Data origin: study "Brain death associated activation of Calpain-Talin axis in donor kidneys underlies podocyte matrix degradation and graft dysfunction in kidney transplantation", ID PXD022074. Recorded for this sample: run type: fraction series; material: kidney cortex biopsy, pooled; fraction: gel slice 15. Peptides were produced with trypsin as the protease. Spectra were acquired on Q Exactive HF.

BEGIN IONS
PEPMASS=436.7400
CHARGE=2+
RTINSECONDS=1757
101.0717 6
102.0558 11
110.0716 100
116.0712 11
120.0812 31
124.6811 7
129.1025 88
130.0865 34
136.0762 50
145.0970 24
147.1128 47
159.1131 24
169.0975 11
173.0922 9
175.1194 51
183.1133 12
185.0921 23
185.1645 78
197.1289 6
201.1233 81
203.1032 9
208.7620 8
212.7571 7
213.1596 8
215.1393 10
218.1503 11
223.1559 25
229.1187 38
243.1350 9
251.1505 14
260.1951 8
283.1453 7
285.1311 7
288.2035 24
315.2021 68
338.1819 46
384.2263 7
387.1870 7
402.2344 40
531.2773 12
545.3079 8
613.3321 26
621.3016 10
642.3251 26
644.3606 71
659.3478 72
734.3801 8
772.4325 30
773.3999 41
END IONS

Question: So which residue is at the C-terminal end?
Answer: It is lysine (K).

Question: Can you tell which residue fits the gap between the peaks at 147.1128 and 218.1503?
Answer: gap=71.0375; residue=alanine (A); residue mass=71.0371

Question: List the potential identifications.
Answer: VELESPAK
Est. probability: 99%
Other possibilities: none

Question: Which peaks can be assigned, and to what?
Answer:
m/z 147.1128: y1
m/z 218.1503: y2
m/z 315.2021: y3
m/z 402.2344: y4
m/z 531.2773: y5
m/z 644.3606: y6
m/z 773.3999: y7
m/z 229.1187: b2
m/z 129.1025: y1-H2O
m/z 130.0865: y1-NH3
m/z 384.2263: y4-H2O
m/z 201.1233: a2
m/z 102.0558: immonium E

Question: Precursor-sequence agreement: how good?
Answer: +0.4 ppm, based on a calculated m/z of 436.7398.

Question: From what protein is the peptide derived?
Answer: IgG receptor FcRn large subunit p51 (FCGRT, P55899), residues 288 to 295.